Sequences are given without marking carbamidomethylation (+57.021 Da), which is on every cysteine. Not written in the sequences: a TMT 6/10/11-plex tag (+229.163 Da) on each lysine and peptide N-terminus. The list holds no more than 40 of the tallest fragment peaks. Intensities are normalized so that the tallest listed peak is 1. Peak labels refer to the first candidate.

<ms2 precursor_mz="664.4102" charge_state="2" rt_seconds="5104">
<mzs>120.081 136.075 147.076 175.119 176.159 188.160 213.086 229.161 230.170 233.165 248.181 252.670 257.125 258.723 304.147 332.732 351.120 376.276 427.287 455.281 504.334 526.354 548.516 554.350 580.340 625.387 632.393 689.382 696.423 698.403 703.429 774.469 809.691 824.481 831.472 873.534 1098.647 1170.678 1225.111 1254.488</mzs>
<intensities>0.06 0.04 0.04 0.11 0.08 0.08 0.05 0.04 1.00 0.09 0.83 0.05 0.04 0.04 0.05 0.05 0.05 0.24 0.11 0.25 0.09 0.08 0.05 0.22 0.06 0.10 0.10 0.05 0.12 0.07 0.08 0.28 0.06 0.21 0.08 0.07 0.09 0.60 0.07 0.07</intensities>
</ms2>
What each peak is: y1 +K = 376.276, y2 +Q = 504.334, y3 +Q = 632.393, y4 +A = 703.429, y5 +A = 774.469, y6 +V = 873.534, b2 +PQ = 455.281, b3 +V = 554.350, b4 +A = 625.387, b5 +A = 696.423, b6 +Q = 824.481, a2 = 427.287, a3 = 526.354, cleaved tag = 230.170
Suggested sequence: PQVAAQQK
Posterior probability: 99%
Modifications: only the fixed ones
Chemical formula: C53[13C]8H104N14[15N]2O16
Explained intensity: 50%
Bonds covered: 6 of 7
Species: Homo sapiens
Neutral mass: 1326.806 Da
Order not fixed by the main ion series: P1-Q2

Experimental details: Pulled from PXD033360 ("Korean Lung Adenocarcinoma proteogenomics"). Taxonomy: Homo sapiens. Sample details: material: lung tissue; clinical group: never-smoker lung adenocarcinoma without EGFR or ALK alteration; extract: tryptic peptides, high-pH reversed-phase fraction, global proteome; fraction: 5. Proteolysis was carried out with trypsin. The spectra come from Q Exactive, and fragmentation was by HCD.